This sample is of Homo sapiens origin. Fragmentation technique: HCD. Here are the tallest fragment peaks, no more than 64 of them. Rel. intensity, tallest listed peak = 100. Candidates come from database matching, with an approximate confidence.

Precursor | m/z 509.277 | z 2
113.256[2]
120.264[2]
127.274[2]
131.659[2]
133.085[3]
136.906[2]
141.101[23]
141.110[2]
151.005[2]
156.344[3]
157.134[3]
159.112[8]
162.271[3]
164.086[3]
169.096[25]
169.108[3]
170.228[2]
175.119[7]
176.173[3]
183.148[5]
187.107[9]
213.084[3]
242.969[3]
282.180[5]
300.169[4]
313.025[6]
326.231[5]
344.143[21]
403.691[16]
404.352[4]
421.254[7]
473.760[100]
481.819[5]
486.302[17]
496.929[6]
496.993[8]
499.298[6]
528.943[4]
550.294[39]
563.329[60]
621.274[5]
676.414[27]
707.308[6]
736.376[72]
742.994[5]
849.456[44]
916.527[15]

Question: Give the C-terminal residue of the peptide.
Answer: R, arginine.

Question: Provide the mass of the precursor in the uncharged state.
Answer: 1016.539 Da, found by subtracting 1.00728 from the m/z and multiplying the difference by 2.

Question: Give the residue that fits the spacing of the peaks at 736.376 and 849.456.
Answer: A difference of 113.080 is observed; it matches leucine or isoleucine (L/I), residue mass 113.084.

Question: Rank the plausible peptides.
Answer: APLWEVFR [0.99]

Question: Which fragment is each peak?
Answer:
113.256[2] unassigned
120.264[2] unassigned
127.274[2] unassigned
131.659[2] unassigned
133.085[3] unassigned
136.906[2] unassigned
141.101[23] a2
141.110[2] unassigned
151.005[2] unassigned
156.344[3] unassigned
157.134[3] unassigned
159.112[8] unassigned
162.271[3] unassigned
164.086[3] unassigned
169.096[25] b2
169.108[3] unassigned
170.228[2] unassigned
175.119[7] y1
176.173[3] unassigned
183.148[5] unassigned
187.107[9] unassigned
213.084[3] unassigned
242.969[3] unassigned
282.180[5] b3
300.169[4] internal LW
313.025[6] unassigned
326.231[5] unassigned
344.143[21] unassigned
403.691[16] unassigned
404.352[4] unassigned
421.254[7] y3
473.760[100] y7²⁺
481.819[5] unassigned
486.302[17] unassigned
496.929[6] unassigned
496.993[8] unassigned
499.298[6] unassigned
528.943[4] unassigned
550.294[39] y4
563.329[60] unassigned
621.274[5] unassigned
676.414[27] unassigned
707.308[6] unassigned
736.376[72] y5
742.994[5] unassigned
849.456[44] y6
916.527[15] unassigned

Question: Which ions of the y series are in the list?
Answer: y1, y3, y4, y5, y6 and y7.

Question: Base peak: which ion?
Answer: The peak at m/z 473.760 is y7²⁺: the last 7 residues (PLWEVFR), charge 2+.